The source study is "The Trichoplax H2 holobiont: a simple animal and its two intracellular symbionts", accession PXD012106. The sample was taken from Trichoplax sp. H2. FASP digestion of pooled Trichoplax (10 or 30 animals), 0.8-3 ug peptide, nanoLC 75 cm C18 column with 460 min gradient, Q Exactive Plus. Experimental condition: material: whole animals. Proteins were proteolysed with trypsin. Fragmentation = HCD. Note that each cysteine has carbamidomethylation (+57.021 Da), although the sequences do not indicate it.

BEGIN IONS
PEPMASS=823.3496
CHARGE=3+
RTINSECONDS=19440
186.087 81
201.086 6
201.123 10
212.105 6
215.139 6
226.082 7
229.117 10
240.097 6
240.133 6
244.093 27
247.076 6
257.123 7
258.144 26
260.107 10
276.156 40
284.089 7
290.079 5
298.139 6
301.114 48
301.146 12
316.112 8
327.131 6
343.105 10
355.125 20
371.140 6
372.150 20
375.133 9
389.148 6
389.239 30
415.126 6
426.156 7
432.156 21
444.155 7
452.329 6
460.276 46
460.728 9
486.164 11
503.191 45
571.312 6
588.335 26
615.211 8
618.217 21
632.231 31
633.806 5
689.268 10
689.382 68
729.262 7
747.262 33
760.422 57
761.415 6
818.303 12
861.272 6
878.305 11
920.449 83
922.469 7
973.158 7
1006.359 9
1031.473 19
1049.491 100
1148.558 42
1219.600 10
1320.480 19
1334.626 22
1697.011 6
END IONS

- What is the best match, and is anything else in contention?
  NADMAEDMQQDAVECATQALEK, probability 99%

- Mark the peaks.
  y2 at 276.156, y3 at 389.239, y4 at 460.276, y5 at 588.335, y6 at 689.382, y7 at 760.422, y8 at 920.449, y8(2+) at 460.728, y9 at 1049.491, y10 at 1148.558, y11 at 1219.600, y12 at 1334.626, b2 at 186.087, b3 at 301.114, b4 at 432.156, b5 at 503.191, b6 at 632.231, b7 at 747.262, b8 at 878.305, b9 at 1006.359, b12 at 1320.480, y2-H2O at 258.144, y5-NH3 at 571.312, y9-H2O at 1031.473, b3-NH3 at 284.089, b4-NH3 at 415.126, b5-NH3 at 486.164, b6-NH3 at 615.211, b8-NH3 at 861.272, internal AE at 201.086, internal VE-CO at 201.123, internal VE at 229.117, internal QD at 244.093, internal DM at 247.076, internal QQ at 257.123, internal MQ at 260.107, internal EC at 290.079, internal AED at 316.112, internal VEC-H2O at 371.140, internal QQD at 372.150, internal DMQ at 375.133, internal VEC at 389.148

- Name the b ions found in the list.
  b2, b3, b4, b5, b6, b7, b8, b9 and b12.

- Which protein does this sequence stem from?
  Dynein light chain (TRIADDRAFT_19810, B3RJW0, Trichoplax adhaerens), residues 10 to 31.

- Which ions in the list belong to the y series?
  y2, y3, y4, y5, y6, y7, y8, y9, y10, y11 and y12.